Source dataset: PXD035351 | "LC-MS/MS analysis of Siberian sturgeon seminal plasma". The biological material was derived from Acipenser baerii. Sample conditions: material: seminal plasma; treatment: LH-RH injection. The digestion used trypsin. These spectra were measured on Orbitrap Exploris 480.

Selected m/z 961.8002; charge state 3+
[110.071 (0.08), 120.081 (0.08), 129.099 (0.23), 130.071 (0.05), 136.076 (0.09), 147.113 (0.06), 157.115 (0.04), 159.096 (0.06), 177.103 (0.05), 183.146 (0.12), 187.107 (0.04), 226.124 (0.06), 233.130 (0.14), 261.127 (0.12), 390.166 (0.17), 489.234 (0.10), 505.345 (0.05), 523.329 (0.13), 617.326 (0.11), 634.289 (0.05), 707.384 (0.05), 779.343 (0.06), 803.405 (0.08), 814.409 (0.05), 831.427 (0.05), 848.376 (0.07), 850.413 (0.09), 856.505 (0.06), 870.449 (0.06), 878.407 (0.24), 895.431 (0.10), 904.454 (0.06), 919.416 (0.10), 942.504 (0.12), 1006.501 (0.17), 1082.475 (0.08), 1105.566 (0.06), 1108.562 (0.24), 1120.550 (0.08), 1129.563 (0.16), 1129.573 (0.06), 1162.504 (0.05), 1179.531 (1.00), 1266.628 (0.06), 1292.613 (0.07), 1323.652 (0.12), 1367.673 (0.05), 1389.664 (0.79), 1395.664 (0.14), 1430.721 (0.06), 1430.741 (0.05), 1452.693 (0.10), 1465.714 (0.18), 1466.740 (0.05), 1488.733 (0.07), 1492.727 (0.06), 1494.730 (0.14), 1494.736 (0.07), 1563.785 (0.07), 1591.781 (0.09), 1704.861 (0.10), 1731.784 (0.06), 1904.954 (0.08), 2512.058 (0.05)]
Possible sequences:
1. VRDSM[+15.9949]SSVKPYEVPIPYADVVNPC[+45.9877]R (confidence 99%)
PTMs: oxidation on M5 and methylthio (MMTS) blocking on C24
Molecular formula: C125H199N33O39S3
Protein: Dipeptidase (EOD39_3077, A0A444TWH6)
Measured neutral mass: 2882.379 Da
Assigned peaks: y5 (634.289), y7 (848.376), y8 (919.416), y9 (1082.475), y10 (1179.531), y11 (1292.613), y12 (1389.664), y13 (1488.733), b7 (779.343), b7++ (390.166), b8 (878.407), b9 (1006.501), b11 (1266.628), b12 (1395.664), b13 (1494.730), b14 (1591.781), b15 (1704.861), y10-NH3 (1162.504), b2-NH3++ (120.081), b3-H2O++ (177.103), b8-CH4SO (814.409), b9-CH4SO (942.504), b13-CH4SO (1430.721), a8 (850.413), a12 (1367.673), a13 (1466.740), a14 (1563.785), internal SV (187.107), internal PYEV (489.234), imm. Y (136.076)